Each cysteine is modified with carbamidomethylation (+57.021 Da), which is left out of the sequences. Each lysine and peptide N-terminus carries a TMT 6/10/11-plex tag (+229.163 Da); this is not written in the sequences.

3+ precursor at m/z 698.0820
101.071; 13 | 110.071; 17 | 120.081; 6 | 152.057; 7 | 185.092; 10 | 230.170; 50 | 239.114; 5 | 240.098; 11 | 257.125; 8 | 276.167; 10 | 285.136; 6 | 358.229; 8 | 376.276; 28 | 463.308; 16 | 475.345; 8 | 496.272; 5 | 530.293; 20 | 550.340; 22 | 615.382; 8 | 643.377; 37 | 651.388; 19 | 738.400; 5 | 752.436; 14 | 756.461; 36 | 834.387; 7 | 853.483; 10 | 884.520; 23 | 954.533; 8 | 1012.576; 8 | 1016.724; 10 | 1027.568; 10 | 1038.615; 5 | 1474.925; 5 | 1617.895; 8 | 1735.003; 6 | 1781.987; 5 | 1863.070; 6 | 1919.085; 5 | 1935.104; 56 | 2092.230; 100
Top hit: QMESELEALKVK
Probability correct: 0.90
Modifications: only the fixed ones
Elemental formula: C84[13C]12H165N18[15N]3O27S
Error: +1.1 ppm
Intensity explained: 38%
Protein match: Serine/threonine-protein kinase MRCK beta (CDC42BPB, Q9Y5S2)
Position in protein: 656-667
Measured neutral mass: 2091.224 Da
Residues whose order the peaks leave open: M2-E3, S4-E5, L6-E7, A8-K10
Assignments:
ion	m/z
imm(Q)	101.071
intact tag	230.170
b1	358.229
y1	376.276
y2	475.345
b5	834.387
y5	1016.724
y9	1474.925
b10	1617.895
y11	1735.003
parent	2092.230

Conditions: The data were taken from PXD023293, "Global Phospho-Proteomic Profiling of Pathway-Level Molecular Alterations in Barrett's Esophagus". Sampled organism(s): Homo sapiens. The sample: material: esophageal biopsy; multiplexed: Barrett's esophagus, paired adjacent normal and non-Barrett's control biopsies. The protein sample was treated with trypsin for digestion. Acquisition was done on Q Exactive HF-X. Where isotope peaks gave a fragment's charge, it was converted to its singly charged m/z.